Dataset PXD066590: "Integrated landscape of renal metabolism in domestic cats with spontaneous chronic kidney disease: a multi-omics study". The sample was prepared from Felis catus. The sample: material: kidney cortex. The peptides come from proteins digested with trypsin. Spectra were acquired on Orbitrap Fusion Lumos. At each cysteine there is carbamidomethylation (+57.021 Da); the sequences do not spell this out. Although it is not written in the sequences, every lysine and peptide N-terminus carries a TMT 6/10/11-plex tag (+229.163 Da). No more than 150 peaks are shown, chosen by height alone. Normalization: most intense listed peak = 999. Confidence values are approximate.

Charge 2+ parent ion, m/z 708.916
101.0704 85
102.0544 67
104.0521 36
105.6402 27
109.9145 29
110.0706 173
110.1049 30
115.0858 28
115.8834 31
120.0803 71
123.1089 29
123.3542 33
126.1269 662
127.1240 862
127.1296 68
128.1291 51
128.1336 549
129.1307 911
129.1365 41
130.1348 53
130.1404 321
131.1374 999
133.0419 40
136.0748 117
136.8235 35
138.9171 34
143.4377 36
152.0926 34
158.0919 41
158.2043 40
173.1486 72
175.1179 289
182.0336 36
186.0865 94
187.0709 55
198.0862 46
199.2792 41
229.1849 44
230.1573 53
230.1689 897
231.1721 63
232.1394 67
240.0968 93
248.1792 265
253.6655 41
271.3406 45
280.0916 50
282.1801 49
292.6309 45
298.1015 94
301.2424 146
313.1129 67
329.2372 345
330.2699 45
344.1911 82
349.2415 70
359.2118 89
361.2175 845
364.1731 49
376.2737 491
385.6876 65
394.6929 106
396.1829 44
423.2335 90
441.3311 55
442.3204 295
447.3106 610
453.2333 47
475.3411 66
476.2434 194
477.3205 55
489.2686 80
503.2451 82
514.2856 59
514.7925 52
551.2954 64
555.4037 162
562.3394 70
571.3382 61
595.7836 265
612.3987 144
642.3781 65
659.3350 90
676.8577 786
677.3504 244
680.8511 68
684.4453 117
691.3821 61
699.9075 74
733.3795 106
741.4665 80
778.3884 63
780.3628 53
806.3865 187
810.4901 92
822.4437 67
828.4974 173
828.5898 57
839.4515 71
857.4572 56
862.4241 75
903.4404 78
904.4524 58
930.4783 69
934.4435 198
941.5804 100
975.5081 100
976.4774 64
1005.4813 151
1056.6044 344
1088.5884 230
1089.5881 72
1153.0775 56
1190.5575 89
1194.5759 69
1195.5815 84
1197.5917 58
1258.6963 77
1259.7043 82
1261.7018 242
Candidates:
#1 VLIEGSIN[+0.9840]SVR [0.99]
Modifications: deamidation on N8
Elemental formula: C59[13C]4H110N15[15N]O20
Calculated monoisotopic mass: 1415.8187 Da
Matched intensity: 54%
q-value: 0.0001
Protein: Actin related protein 2/3 complex subunit 4 (TPRG1L, A0ABI7WYR9)
Protein's organism: Felis catus
Peaks accounted for: 102.0544 is imm(E), 126.1269 is reporter ion, 127.1240 is reporter ion, 127.1296 is reporter ion, 128.1291 is reporter ion, 128.1336 is reporter ion, 129.1307 is reporter ion, 129.1365 is reporter ion, 130.1348 is reporter ion, 130.1404 is reporter ion, 131.1374 is reporter ion, 158.0919 is y1-17, 175.1179 is y1, 230.1689 is intact tag, 231.1721 is intact tag isotope, 301.2424 is a1, 329.2372 is b1, 344.1911 is y3-17, 361.2175 is y3, 442.3204 is b2, 476.2434 is y4, 555.4037 is b3, 659.3350 is y6-17, 684.4453 is b4, 699.9075 is precursor-18^2, 733.3795 is y7, 741.4665 is b5, 810.4901 is b6-18, 828.4974 is b6, 862.4241 is y8, 941.5804 is b7, 975.5081 is y9, 1056.6044 is b8, 1088.5884 is y10, 1089.5881 is y10 isotope